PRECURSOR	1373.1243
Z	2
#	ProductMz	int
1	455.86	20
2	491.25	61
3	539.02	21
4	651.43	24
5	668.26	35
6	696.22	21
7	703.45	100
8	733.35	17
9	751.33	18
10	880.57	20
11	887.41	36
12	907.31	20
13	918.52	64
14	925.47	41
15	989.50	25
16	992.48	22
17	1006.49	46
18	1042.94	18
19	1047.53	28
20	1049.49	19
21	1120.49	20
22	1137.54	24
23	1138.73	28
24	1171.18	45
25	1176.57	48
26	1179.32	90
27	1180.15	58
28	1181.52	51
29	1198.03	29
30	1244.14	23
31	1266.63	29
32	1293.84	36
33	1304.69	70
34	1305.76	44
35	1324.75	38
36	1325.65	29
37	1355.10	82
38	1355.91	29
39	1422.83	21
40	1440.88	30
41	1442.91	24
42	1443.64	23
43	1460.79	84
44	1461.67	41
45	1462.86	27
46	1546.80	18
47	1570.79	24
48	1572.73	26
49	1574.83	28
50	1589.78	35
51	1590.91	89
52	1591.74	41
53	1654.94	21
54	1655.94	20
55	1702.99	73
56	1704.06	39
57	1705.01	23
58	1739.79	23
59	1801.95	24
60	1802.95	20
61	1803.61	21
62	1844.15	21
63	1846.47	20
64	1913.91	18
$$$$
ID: EEEPENNTVIEGVKEESQPDENTK picked at isotope +1 - 99%
Mods: none
Formula: C112H178N30O50
Matched intensity: 44%
Bonds covered: 12 of 23
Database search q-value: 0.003
Ion assignments:
491.25  y4
703.45  y6
918.52  y8
925.47  b8-H2O
1047.53  y9
1137.54  b10-H2O
1176.57  y10
1179.32  y21^2
1266.63  b11-H2O
1304.69  y11
1305.76  y11 M+1
1440.88  b13
1460.79  y13
1461.67  y13 M+1
1572.73  y14-NH3
1589.78  y14
1702.99  y15
1704.06  y15 M+1
1801.95  y16
1802.95  y16 M+1
1913.91  b17

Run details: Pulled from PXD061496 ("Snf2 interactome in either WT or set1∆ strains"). Species of origin: Saccharomyces cerevisiae. Recorded for this sample: material: Snf2-GFP affinity purification; extract: GFP nanobody pull-down, in-gel trypsin digest. For digestion, trypsin was used. For these measurements the instrument was Orbitrap Fusion. Fragment masses are of low resolution, good to about 0.5 m/z.